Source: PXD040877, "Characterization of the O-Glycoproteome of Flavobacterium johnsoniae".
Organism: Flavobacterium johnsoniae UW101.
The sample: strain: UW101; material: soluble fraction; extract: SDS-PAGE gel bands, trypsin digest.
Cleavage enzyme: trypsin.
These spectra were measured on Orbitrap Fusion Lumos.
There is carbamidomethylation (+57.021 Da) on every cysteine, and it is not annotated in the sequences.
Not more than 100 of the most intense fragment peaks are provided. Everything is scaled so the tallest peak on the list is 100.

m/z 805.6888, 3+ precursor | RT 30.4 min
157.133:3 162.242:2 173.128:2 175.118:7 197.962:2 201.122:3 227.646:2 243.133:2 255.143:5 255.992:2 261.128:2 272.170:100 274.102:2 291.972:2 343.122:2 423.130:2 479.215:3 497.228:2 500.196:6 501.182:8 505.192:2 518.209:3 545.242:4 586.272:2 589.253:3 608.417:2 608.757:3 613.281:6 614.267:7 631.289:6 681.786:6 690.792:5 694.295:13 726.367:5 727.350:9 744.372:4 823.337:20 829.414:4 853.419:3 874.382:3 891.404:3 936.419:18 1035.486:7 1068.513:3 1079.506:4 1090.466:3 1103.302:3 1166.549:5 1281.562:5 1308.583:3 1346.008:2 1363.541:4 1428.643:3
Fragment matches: 175.118 (y1) | 272.170 (y2) | 694.295 (y5) | 823.337 (y6) | 936.419 (y7) | 1035.486 (y8) | 1308.583 (y11) | 518.209 (b4) | 631.289 (b5) | 744.372 (b6) | 891.404 (b7) | 690.792 (b12^2) | 255.143 (y2-17) | 500.196 (b4-18) | 501.182 (b4-17) | 613.281 (b5-18) | 614.267 (b5-17) | 726.367 (b6-18) | 727.350 (b6-17) | 874.382 (b7-17) | 545.242 (b9-18^2) | 589.253 (b10-17^2) | 1363.541 (b12-17) | 681.786 (b12-18^2) | 243.133 (int IE) | 261.128 (int IM(+15.99)) | 274.102 (int SGE) | 423.130 (int FCD)
Putative IDs:
- QHDHIIM(+15.99)TDSGEVIEFCDPR - secure
Chemical formula: C101H155N29O36S2
Calculated monoisotopic mass: 2414.0631 Da
Explained intensity: 79%
Bonds covered: 11 of 19
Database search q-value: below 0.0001
Observed mass: 2414.045 Da
Order not fixed by the main ion series: Q1-H4, T8-D9, S10-E12, F16-D18